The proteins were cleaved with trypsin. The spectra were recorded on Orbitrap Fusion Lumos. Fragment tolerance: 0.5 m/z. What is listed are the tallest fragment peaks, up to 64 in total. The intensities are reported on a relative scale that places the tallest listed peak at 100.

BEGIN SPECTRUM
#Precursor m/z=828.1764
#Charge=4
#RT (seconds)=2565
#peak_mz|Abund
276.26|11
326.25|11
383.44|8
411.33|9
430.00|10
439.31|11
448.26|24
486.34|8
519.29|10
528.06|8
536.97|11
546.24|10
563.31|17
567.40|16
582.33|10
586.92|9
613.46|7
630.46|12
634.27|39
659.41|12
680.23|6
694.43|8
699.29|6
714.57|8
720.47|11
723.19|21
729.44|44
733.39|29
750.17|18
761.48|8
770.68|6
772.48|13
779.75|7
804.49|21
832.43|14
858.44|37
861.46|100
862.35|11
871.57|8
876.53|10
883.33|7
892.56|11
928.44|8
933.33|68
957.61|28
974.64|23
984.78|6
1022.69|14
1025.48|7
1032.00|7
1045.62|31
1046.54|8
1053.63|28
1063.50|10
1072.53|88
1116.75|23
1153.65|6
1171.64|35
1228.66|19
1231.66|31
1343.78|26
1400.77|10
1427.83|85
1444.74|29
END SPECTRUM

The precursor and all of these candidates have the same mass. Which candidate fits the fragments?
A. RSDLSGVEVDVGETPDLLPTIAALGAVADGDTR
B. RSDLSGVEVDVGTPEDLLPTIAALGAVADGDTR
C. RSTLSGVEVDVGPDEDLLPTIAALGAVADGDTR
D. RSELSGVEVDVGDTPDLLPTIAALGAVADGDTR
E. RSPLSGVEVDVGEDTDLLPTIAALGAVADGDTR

(D)
Count of matched b and y ions: 17 for A, 13 for B, 13 for C, 27 for D and 14 for E.

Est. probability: 99%
Matched peaks: 276.26 [y(2) +TR], 448.26 [y(4) +GD], 563.31 [y(5) +D], 634.27 [y(6) +A], 733.39 [y(7) +V], 804.49 [y(8) +A], 861.46 [y(9) +G], 974.64 [y(10) +L], 1045.62 [y(11) +A], 1116.75 [y(12) +A], 1427.83 [y(15) +PTI], 714.57 [y(15)^2], 486.34 [b(4)], 630.46 [b(6) +SG], 729.44 [b(7) +V], 858.44 [b(8) +E], 430.00 [b(8)^2], 957.61 [b(9) +V], 1072.53 [b(10) +D], 536.97 [b(10)^2], 1171.64 [b(11) +V], 1228.66 [b(12) +G], 1343.78 [b(13) +D], 1444.74 [b(14) +T], 723.19 [b(14)^2], 546.24 [y(5)-NH3], 613.46 [b(6)-NH3], 1153.65 [b(11)-H2O], 1032.00 [b(20)-H2O^2], 933.33 [y(19)^2 or b(18)-H2O^2], 862.35 [y(9) isotope], 1046.54 [y(11) isotope]